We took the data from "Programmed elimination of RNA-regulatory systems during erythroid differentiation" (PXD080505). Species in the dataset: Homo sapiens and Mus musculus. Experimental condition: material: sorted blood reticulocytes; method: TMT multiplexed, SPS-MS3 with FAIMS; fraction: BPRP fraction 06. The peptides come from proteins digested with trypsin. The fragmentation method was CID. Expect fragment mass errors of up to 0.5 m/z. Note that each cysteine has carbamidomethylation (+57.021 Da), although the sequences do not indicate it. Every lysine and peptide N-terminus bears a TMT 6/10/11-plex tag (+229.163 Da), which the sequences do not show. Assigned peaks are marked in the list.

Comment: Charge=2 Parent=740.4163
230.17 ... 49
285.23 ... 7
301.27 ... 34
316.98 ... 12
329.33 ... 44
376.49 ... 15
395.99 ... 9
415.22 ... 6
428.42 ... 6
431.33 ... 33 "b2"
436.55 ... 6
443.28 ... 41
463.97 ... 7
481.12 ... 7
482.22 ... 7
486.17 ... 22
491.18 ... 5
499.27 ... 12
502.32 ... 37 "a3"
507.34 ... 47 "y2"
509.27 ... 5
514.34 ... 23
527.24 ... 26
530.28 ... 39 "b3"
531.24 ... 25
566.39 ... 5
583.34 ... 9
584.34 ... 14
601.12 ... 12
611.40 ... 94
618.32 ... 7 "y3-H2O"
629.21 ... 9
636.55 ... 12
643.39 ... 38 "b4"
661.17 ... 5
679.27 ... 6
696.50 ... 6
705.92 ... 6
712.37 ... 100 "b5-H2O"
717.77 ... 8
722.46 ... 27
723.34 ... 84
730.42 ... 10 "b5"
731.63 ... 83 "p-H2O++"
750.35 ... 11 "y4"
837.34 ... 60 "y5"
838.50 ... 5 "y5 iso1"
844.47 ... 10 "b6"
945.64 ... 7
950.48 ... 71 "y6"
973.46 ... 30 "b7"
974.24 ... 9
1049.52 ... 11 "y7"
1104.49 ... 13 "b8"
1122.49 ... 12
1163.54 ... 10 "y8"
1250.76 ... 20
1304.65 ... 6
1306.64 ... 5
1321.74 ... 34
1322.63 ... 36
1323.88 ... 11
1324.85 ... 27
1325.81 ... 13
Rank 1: SNVLSNEMK
Estimated confidence: 99%
PTMs: only the fixed ones; Chemical formula: C57[13C]8H112N14[15N]2O20S; Matched intensity: 42%; Cleavages seen: 8 of 8; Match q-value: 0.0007; Protein: Structural maintenance of chromosomes protein 4 (Smc4, Q8CG47); Location: 353-361; Precursor neutral mass: 1478.818 Da; Residues the ladder does not order: none